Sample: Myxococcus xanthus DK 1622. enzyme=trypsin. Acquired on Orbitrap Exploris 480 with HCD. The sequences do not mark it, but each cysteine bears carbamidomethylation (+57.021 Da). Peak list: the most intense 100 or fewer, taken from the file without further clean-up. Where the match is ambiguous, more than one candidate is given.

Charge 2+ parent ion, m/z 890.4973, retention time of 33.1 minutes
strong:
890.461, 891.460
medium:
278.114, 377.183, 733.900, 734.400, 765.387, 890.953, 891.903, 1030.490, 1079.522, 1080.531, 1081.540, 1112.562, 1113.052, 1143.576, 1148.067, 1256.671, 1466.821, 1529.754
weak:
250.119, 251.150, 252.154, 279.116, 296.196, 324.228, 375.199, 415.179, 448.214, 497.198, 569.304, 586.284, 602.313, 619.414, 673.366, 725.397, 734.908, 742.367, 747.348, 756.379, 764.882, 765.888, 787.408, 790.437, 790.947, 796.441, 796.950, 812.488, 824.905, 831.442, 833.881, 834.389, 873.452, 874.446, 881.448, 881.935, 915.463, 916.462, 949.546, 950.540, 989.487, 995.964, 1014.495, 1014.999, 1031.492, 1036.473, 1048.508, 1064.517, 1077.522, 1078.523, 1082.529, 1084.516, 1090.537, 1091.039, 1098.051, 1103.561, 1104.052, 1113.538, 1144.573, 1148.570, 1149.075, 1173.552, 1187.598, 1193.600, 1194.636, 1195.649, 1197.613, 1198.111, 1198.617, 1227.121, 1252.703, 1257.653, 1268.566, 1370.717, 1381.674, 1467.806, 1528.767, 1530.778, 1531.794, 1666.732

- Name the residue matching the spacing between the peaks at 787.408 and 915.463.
  Gap: 128.055 | Match: glutamine (Q) | Residue mass: 128.059

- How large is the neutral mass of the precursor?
  1778.980 Da, where the mass equals 2 times (m/z − 1.00728).

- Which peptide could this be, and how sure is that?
  - VTLPILLDQNAQVAER (fairly confident)

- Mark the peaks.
  b3-H2O = 296.196, LPI internal = 324.228, y3 = 375.199, b6-H2O = 619.414, y6 = 673.366, y13-NH3++ = 725.397, y13++ = 733.900, y13++ iso1 = 734.400, y13++ iso2 = 734.908, y7 = 787.408, y14++ = 790.437, y8 = 915.463, y8 iso1 = 916.462, y9 = 1030.490, y9 iso1 = 1031.492, y10 = 1143.576, y10 iso1 = 1144.573, y11 = 1256.671, y13 = 1466.821

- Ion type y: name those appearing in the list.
  y3, y6, y7, y8, y9, y10, y11, y13 and y14.

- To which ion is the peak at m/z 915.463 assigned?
  Assignment for m/z 915.463: y8, i.e. the last 8 residues (QNAQVAER), charge 1+.

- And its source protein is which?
  Thioredoxin family protein (MXAN_1913, Q1DB16), residues 74 to 89.